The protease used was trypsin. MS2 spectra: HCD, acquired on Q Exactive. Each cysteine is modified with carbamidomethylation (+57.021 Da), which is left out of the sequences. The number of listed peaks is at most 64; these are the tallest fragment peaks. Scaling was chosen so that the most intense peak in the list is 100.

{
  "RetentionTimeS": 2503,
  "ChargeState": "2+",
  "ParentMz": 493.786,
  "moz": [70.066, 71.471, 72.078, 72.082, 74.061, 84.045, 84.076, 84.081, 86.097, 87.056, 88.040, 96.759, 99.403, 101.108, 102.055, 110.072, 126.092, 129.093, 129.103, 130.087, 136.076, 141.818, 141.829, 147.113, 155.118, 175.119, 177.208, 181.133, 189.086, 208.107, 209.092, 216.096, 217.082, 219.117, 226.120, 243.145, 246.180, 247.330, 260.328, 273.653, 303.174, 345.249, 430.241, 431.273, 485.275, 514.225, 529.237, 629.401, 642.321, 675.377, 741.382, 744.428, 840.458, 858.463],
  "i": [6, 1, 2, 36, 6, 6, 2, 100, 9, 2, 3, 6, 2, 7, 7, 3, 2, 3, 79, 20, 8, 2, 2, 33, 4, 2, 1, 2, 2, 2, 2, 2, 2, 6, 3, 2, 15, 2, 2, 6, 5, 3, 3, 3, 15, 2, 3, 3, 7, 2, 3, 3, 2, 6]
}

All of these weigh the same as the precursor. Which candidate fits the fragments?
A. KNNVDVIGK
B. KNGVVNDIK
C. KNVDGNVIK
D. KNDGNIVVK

D; KNDGNIVVK.

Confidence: 99%
What each peak is: 72.082 Imm-V, 84.081 Imm-K-17, 86.097 Imm-L/I, 87.056 Imm-N, 88.040 Imm-D, 101.108 a1, 129.103 y1-18, 130.087 y1-17, 147.113 y1, 226.120 b2-17, 243.145 b2, 246.180 y2, 345.249 y3, 485.275 parent-17^2, 529.237 b5, 629.401 y6, 642.321 b6, 741.382 b7, 744.428 y7, 840.458 b8, 858.463 y8